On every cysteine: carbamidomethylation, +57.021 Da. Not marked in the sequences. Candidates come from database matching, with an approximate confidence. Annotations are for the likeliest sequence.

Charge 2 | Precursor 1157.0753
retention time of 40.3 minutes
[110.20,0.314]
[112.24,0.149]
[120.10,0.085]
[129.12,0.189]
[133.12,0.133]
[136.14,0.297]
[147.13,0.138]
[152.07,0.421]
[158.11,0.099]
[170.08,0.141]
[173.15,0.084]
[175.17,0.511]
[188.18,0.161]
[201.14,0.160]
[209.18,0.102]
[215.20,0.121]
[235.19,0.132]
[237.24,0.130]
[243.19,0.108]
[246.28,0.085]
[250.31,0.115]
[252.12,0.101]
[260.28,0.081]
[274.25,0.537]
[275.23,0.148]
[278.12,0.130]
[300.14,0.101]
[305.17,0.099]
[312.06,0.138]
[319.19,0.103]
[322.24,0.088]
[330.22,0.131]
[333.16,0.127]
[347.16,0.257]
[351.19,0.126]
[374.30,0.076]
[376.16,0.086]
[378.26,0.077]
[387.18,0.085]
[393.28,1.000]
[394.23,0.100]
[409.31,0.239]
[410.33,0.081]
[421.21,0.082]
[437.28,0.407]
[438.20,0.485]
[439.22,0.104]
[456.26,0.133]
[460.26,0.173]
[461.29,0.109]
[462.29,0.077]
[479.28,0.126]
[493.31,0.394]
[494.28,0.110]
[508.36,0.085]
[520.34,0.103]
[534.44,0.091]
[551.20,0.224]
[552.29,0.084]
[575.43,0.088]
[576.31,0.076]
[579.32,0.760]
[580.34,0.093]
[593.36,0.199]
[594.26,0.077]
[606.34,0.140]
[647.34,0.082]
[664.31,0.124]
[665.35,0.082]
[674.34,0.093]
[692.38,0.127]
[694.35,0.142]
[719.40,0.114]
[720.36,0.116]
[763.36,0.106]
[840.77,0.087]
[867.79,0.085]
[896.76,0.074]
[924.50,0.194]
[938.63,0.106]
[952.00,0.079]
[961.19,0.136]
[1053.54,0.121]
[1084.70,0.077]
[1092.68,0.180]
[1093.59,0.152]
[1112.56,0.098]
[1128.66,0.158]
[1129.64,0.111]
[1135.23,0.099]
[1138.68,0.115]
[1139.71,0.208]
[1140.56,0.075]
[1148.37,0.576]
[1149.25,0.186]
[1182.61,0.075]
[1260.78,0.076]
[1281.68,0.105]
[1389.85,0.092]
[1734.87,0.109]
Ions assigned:
- 175.17: y(1)+
- 322.24: y(2)+
- 393.28: y(3)+
- 508.36: y(4)+
- 579.32: y(5)+
- 694.35: y(6)+
- 924.50: y(8)+
- 1053.54: y(9)+
- 1182.61: y(10)+
- 1281.68: y(11)+
- 719.40: y(12)++
- 1092.68: y(19)++
- 243.19: b(2)+
- 479.28: b(4)+
- 593.36: b(5)+
- 692.38: b(6)+
- 763.36: b(7)+
- 1260.78: b(11)+
- 1389.85: b(12)+
- 1734.87: b(15)+
- 961.19: b(17)++
- 158.11: y(1)-NH3+
- 305.17: y(2)-NH3+
- 575.43: b(5)-H2O+
- 674.34: b(6)-H2O+
- 952.00: b(17)-H2O++
- 215.20: a(2)+
- 1148.37: parent-H2O++
- 110.20: immonium H
- 120.10: immonium F
- 394.23: y(3)+ iso1
- 580.34: y(5)+ iso1
- 594.26: b(5)+ iso1
Possible identities: {"ELVHNVALRVEETEDADAFR": 0.99}
PTMs: none | Molecular formula: C99H157N29O35 | Explained intensity: 39% | Bonds covered: 17 of 19 | Source protein: Large ribosomal subunit assembly factor BipA (bipA, P0A3B3) | Species: Escherichia coli | Measured neutral mass: 2312.136 Da | Order not fixed by the main ion series: V3-H4, T13-E14

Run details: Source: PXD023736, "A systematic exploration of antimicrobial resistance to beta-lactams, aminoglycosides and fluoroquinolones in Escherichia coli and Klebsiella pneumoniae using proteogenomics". Organism(s): Escherichia coli. Recorded for this sample: material: cell pellet; medium: Mueller-Hinton II broth; time: overnight culture. enzyme=trypsin. Fragmentation: HCD; instrument: Orbitrap Fusion Lumos. Fragment masses are of low resolution, good to about 0.5 m/z.